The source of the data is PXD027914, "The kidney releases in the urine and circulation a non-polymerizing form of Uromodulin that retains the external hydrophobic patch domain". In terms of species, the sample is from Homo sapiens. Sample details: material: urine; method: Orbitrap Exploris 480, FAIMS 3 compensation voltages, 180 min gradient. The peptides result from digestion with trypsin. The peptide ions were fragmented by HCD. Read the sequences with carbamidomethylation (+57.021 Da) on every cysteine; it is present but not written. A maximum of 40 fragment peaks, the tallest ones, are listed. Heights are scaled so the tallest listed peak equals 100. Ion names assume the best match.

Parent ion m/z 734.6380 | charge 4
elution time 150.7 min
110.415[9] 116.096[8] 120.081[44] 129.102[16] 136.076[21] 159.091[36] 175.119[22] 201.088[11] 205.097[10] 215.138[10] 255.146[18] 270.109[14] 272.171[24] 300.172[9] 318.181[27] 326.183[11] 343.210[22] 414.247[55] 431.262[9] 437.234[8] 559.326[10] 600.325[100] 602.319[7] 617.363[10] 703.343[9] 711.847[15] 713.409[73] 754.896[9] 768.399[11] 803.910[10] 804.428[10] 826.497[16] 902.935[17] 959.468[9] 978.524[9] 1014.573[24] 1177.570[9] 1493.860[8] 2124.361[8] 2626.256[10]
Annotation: 175.12 y1 +R; 272.17 y2 +P; 343.21 y3 +A; 414.25 y4 +A; 600.33 y5 +W; 713.41 y6 +I; 826.50 y7 +L; 1014.57 y9 +ST; 205.10 b2 +FG; 318.18 b3 +L; 431.26 b4 +I; 559.33 b5 +Q; 711.85 b13²⁺; 768.40 b14²⁺ +L; 803.91 b15²⁺ +A; 255.15 y2-NH3; 326.18 y3-NH3; 300.17 b3-H2O; 703.34 b13-NH3²⁺; 902.94 b17-H2O²⁺; 201.09 internal AE; 215.14 internal TL; 120.08 Imm-F; 159.09 Imm-W
Hits:
  FGLIQSM(ox)KELDSGLAESVSTLIWAAPR, very high
Modified residues: oxidation on M7
Calculated mass: 2934.5161 Da
Mass error: +2.3 ppm
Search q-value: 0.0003
Protein match: IST1 homolog (IST1, P53990)
Species: Homo sapiens